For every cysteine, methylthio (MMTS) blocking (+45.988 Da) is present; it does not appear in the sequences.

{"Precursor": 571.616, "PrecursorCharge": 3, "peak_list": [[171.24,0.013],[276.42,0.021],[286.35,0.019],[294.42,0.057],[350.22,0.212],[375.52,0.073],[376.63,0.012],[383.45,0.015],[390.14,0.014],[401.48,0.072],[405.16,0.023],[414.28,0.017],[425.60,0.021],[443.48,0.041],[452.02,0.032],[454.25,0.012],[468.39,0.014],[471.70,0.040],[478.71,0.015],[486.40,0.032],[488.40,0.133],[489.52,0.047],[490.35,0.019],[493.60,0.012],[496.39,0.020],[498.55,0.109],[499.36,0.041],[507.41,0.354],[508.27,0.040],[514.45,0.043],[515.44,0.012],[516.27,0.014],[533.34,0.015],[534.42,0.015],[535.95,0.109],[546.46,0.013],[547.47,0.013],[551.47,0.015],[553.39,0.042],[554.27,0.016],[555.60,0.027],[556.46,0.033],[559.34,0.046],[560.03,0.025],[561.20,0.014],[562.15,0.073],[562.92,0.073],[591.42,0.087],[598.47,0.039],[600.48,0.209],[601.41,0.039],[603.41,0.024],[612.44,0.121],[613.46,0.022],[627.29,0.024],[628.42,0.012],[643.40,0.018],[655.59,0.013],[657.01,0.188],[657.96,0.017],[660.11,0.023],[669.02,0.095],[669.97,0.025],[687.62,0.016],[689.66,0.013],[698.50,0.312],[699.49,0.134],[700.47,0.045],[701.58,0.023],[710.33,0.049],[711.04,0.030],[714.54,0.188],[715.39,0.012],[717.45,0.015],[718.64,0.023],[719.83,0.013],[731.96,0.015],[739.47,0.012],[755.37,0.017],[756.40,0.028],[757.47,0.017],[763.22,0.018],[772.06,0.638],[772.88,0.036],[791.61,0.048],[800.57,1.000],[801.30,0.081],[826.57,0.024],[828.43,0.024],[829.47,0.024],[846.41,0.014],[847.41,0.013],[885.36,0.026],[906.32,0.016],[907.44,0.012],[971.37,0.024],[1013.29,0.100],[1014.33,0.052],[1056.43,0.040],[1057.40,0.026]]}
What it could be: {"LGDDIEYENLKEFK": "very strong, 99%"}
Chemical formula: C77H117N17O27
Monoisotopic mass: 1711.8305 Da
Intensity explained: 39%
Ions assigned: 535.95: y8++, 591.42: y9-H2O++, 600.48: y9++, 657.01: y10++, 710.33: b12++, 714.54: y11++, 772.06: y12++, 800.57: y13++

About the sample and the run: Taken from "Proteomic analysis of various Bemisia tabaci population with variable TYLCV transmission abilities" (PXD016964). Sample organism: Bemisia tabaci. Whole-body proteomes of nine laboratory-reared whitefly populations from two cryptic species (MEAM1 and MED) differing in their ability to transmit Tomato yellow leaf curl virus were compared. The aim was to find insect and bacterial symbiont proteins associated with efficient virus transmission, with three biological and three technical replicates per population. The sample: material: whole adult insects; medium: cotton seedlings. Digest: trypsin. The data come from LTQ Orbitrap Velos. Fragments were measured at unit resolution, so match them within 0.5 m/z.